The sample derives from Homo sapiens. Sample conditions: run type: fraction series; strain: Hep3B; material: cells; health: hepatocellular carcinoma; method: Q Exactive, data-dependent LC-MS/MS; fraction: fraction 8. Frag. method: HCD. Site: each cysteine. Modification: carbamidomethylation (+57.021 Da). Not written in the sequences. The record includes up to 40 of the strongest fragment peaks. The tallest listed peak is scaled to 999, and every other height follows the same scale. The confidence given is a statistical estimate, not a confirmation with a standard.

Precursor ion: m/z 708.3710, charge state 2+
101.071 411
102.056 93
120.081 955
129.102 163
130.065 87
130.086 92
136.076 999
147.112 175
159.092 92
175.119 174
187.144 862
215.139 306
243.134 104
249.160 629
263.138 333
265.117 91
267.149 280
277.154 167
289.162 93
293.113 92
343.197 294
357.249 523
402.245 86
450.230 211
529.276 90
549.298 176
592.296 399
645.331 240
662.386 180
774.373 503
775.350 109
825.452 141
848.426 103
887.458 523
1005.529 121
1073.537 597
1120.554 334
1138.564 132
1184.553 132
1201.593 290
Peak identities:
a2 187.14
y8 1073.54
y7 887.46
y6 774.37
Q immonium 101.07
y9-18(2+) 592.30
b2 215.14
b3 343.20
y9 1201.59
y5 645.33
y1 175.12
internal LE 243.13
y2 289.16
E immonium 102.06
W immonium 159.09
b4 529.28
y3 402.25
Ranking:
1. TIQWLENELNR (prob. 0.99)
Modified residues: none; Chemical formula: C62H98N18O20; Error: +4.9 ppm; Bond coverage: 8 of 10; Protein match: Kinesin-1 heavy chain (KIF5B, P33176); Residues: 357-367; Species: Homo sapiens; Order not fixed by the main ion series: T1-I2, N7-E8